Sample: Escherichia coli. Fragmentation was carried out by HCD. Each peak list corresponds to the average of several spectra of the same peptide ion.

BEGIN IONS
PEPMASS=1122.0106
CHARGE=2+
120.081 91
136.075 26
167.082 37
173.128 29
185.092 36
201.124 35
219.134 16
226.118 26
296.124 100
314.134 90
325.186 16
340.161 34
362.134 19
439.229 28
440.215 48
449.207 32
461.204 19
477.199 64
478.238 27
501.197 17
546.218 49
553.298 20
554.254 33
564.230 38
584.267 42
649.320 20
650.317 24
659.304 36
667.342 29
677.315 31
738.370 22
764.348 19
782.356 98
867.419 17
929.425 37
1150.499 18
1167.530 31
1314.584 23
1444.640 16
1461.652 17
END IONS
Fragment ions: y2 +LS 219.134, y7 782.356, y8 +F 929.425, b3 +NPQ 340.161, b4 +V 439.229, b5 +D 554.254, b6 +I 667.342, b7 +A 738.370, b8 +E 867.419, b11 +DNA 1167.530, b12 +F 1314.584, b13 +F 1461.652, y2-H2O 201.124, y7-H2O 764.348, b6-H2O 649.320, b6-NH3 650.317, b11-NH3 1150.499, b13-NH3 1444.640, int PS-H2O 167.082, int PS 185.092, int PQ 226.118, int PSE-H2O 296.124, int PSE 314.134, int PQV 325.186, int PQVD 440.215, int FPSE 461.204, int PSEY 477.199, int PQVDI 553.298, int PSEYS 564.230, int PSEYSL 677.315, F immonium 120.081, Y immonium 136.075
Putative IDs:
* NPQVDIAEDNAFFPSEYSLS	0.99
Modifications: none | Elemental formula: C100H143N23O36 | Explained intensity: 82% | Backbone bonds with an ion: 10 of 19 | From protein: Protein/nucleic acid deglycase 1 (hchA, P31658)